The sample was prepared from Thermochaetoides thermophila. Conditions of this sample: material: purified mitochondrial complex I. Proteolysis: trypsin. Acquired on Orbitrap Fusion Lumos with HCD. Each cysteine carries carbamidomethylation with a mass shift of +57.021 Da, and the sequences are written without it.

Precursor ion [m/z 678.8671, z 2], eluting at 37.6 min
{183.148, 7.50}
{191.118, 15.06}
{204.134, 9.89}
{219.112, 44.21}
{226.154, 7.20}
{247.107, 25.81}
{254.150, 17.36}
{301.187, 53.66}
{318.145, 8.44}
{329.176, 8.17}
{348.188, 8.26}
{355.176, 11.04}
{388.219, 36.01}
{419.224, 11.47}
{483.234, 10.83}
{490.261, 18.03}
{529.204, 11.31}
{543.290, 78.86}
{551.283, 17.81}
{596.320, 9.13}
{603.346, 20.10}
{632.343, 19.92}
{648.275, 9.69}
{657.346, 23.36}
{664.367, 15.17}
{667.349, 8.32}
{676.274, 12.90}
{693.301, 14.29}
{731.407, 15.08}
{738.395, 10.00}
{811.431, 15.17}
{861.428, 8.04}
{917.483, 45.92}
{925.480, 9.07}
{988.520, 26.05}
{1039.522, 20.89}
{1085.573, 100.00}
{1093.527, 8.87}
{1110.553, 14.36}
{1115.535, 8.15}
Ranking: {"ASIPAWQLAASNK": "99%"}
Modified residues: none | Elemental formula: C61H97N17O18 | Calculated monoisotopic mass: 1355.7197 Da | Error: -0.1 ppm | Share of listed intensity explained: 46% | Cleavages seen: 8 of 12 | Source protein: Peroxisomal membrane protein PEX14 (CTHT_0043690, G0S8W7) | Residues whose order the peaks leave open: A1-I3, S11-K13
Annotation: b3-H2O = 254.15, y3 = 348.19, int PAW = 355.18, y4 = 419.22, int PAWQ = 483.23, y5 = 490.26, y10 2+ = 543.29, int PAWQL = 596.32, y6 = 603.35, y7 = 731.41, y8 = 917.48, y9 = 988.52, y10 = 1085.57